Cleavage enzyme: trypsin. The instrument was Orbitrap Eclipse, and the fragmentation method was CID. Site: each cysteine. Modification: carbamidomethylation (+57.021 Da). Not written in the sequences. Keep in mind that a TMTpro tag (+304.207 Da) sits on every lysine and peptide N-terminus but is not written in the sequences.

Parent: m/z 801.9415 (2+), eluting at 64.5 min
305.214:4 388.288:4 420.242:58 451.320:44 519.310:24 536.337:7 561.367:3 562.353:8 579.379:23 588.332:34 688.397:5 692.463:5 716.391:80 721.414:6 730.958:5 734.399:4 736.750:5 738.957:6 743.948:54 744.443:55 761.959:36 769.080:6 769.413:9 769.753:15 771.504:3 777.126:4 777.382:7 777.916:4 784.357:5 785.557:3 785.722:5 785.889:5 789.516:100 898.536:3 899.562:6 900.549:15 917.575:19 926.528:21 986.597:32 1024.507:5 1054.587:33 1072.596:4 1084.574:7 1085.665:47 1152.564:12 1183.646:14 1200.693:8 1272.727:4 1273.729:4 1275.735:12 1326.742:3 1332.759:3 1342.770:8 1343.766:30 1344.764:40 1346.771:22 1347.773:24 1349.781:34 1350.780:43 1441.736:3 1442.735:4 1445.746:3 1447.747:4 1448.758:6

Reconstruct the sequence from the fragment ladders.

The uncharged mass of the precursor at m/z 801.9415 (2+) is 1601.868 Da.

y series from the C-terminal end, starting value H2O + H+ (19.018):
y1 451.320: +432.302 = K(+304.21)
y2 579.379: +128.059 = Q
y3 692.463: +113.084 = L/I
y4 789.516: +97.053 = P
y5 917.575: +128.059 = Q
y6 1084.574: +166.999 = S(+79.97)
y7 1183.646: +99.072 = V
From the end of the y ladder to the whole peptide (MH+): 419.23 = D with the terminal +304.21

Series: b; read from: N-terminus; start: a proton (1.007):
b1 420.242: +419.235 = D with the terminal +304.21
b2 519.310: +99.068 = V
b? 1024.507: +505.197 = residues not identified by this step
b? 1152.564: +128.057 = Q
How far from the last b ion to MH+ minus water? 432.30 = K(+304.21)

The peptide assignment is DVS(+79.97)QPLQK, for which the calculated mass is 1601.868 Da. These steps cannot tell L from I.

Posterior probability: 99%
Peak labels:
451.320	y1
579.379	y2
692.463	y3
789.516	y4
917.575	y5
1084.574	y6
1183.646	y7
420.242	b1
519.310	b2
1024.507	b6
1152.564	b7
561.367	y2-H2O
562.353	y2-NH3
771.504	y4-H2O
900.549	y5-NH3
986.597	y6-H3PO4
1085.665	y7-H3PO4
588.332	b3-H3PO4
716.391	b4-H3PO4
926.528	b6-H3PO4
1054.587	b7-H3PO4
305.214	whole tag